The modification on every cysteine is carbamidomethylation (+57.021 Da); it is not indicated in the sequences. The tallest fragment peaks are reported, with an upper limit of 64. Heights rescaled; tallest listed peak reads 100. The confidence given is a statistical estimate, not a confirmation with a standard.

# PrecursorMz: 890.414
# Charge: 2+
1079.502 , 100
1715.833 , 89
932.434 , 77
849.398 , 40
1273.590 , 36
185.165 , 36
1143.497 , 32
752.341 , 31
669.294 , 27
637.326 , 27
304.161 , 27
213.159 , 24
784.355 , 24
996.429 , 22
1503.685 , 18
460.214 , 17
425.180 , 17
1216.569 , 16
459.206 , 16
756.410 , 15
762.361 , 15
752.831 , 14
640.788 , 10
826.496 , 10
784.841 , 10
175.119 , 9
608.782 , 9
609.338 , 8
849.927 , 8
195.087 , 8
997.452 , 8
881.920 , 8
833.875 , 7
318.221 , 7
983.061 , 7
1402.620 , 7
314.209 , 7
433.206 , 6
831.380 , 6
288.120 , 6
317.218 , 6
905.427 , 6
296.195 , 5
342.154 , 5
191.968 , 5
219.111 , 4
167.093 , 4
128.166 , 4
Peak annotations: 175.119 is y1, 185.165 is a2, 213.159 is b2, 288.120 is internal-TEG, 296.195 is b3-H2O, 304.161 is y2, 314.209 is b3, 342.154 is internal-GHF, 425.180 is internal-TEGH, 433.206 is y3, 459.206 is internal-SEIE, 608.782 is y10-CH4SO²⁺, 609.338 is a6, 637.326 is b6, 640.788 is y10²⁺, 669.294 is y11²⁺, 762.361 is y6, 831.380 is y7-H2O, 833.875 is y14²⁺, 849.398 is y7, 932.434 is y8-CH4SO, 996.429 is y8, 1079.502 is y9-CH4SO, 1143.497 is y9, 1402.620 is y12-CH4SO
Assignment: LVTEGHFM(ox)SSEIEER
Match confidence: firm, 99%
Formula: C75H118N20O28S
Backbone bonds with an ion: 12 of 14
Residues the ladder does not order: S10-I12

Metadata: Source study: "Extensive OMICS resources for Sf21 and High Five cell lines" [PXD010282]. The study covers Spodoptera frugiperda and Trichoplusia ni. Recorded for this sample: strain: High Five; material: cells; extract: tryptic peptides, high pH reversed-phase prefractionated; method: MaxQuant Andromeda peak list, HCD FTMS. Digestion enzyme: trypsin. The software merged each recognised isotope cluster into one peak at charge 1.